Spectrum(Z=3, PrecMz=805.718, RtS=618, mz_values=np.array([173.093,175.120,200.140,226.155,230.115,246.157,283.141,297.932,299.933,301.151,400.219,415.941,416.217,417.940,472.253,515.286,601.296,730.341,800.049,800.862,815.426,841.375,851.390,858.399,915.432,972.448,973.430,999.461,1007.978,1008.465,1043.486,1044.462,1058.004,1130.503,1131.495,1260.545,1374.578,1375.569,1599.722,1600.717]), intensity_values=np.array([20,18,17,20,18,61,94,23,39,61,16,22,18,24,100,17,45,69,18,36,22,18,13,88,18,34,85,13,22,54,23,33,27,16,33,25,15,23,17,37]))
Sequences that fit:
- ATQVGEKTPKDESAN[Deamidated]QEEPEAR (0.99)
Chemical formula: C98H159N29O42
Calculated mass: 2414.1197 Da
Explained intensity: 83%
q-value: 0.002
Protein: Vasodilator-stimulated phosphoprotein (VASP, P50552)
Residues: 277-298
Order taken from the database: A1-T2, G5-E6, P9-K10, P19-E20
Fragment annotation: {"b2": 173.093, "y1": 175.120, "int(PK)": 226.155, "int(TQ)": 230.115, "y2": 246.157, "b3-H2O": 283.141, "b3": 301.151, "b4": 400.219, "int(GEKT)": 416.217, "y4": 472.253, "y5": 601.296, "y6": 730.341, "p-NH3 3+": 800.049, "y14 2+": 800.862, "b8": 815.426, "y7-NH3": 841.375, "y15 2+": 851.390, "y7": 858.399, "y16 2+": 915.432, "b18 2+": 972.448, "y8": 973.430, "y18-H2O 2+": 999.461, "y18 2+": 1008.465, "y9": 1044.462, "y19 2+": 1058.004, "y10": 1131.495, "y11": 1260.545, "y12": 1375.569, "y14": 1600.717}

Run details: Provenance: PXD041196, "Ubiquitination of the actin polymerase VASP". The specimen is from Homo sapiens. Recorded for this sample: strain: HEK293; material: immunoprecipitated Myc-VASP gel band; genotype: overexpression of Myc-tagged human VASP; treatment: MG-132; dose: 10 µM; time: 1 h; extract: Myc immunoprecipitation. The protease here was trypsin. Fragmentation: HCD; instrument: Q Exactive HF.